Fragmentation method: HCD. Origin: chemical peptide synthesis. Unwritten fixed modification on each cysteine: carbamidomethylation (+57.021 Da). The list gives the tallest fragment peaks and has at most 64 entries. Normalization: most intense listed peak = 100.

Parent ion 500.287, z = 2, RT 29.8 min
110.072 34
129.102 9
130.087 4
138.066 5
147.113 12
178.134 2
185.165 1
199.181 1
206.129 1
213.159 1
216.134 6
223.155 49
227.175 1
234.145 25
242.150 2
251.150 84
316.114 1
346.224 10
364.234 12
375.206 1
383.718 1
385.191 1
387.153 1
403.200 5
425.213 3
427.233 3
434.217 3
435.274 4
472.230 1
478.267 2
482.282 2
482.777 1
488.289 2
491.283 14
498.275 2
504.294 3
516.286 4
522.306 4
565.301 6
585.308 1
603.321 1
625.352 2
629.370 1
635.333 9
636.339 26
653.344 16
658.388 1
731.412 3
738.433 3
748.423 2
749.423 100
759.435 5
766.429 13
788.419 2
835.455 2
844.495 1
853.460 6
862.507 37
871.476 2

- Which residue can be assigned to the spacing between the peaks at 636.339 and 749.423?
  Between the peaks lies a gap of 113.084, matching leucine or isoleucine (L/I), for which the residue mass is 113.084.

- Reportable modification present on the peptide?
  Negative.

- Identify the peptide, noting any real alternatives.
  HLIASMLSK
Match confidence: secure

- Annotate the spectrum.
  110.072 immonium H, 129.102 y(1)-H2O, 130.087 y(1)-NH3, 147.113 y(1), 199.181 int. LI-CO, 216.134 y(2)-H2O, 223.155 a(2), 227.175 int. LI, 234.145 y(2), 251.150 b(2), 346.224 b(3)-H2O, 364.234 b(3), 383.718 b(7) 2+, 403.200 int. IASM, 427.233 b(8) 2+, 435.274 b(4), 478.267 y(4), 491.283 precursor-H2O 2+, 504.294 b(5)-H2O, 522.306 b(5), 565.301 y(5), 625.352 a(6), 635.333 b(6)-H2O, 636.339 y(6), 653.344 b(6), 731.412 y(7)-H2O, 738.433 a(7), 748.423 b(7)-H2O, 749.423 y(7), 766.429 b(7), 835.455 b(8)-H2O, 844.495 y(8)-H2O, 853.460 b(8), 862.507 y(8)

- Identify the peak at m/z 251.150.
  m/z 251.150 corresponds to b(2), i.e. the first 2 residues (HL), charge 1+.

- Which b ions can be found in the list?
  b2, b3, b4, b5, b6, b7 and b8.

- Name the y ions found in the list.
  y1, y2, y4, y5, y6, y7 and y8.

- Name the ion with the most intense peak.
  Peak at m/z 749.423, assigned y(7): the last 7 residues (IASMLSK), charge 1+.